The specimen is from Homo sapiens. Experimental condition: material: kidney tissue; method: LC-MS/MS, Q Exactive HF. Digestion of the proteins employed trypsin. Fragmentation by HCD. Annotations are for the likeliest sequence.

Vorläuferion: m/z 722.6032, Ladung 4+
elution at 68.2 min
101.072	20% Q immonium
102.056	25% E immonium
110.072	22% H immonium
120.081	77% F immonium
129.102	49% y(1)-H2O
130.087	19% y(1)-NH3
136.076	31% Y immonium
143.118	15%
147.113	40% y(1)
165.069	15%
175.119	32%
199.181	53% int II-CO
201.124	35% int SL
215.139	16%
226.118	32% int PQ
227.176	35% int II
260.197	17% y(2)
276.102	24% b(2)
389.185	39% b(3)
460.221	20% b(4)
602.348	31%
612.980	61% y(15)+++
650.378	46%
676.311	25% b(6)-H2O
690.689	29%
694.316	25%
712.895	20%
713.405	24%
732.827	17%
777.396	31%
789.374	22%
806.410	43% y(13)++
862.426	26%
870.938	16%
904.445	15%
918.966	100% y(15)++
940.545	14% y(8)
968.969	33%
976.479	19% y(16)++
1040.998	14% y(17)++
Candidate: M(+15.99)QLASFLEDPQYQDQHSLHTEIIK (90%)
Monoisotopic mass: 2886.3858 Da; Matched intensity: 66%; Protein match: RAB11-binding protein RELCH (RELCH, Q9P260); Location: 1045-1068; Species: Homo sapiens; Precursor neutral mass: 2886.384 Da; Order not fixed by the main ion series: M1-Q2, S5-L7, P10-Q11, Y12-H16, S17-I22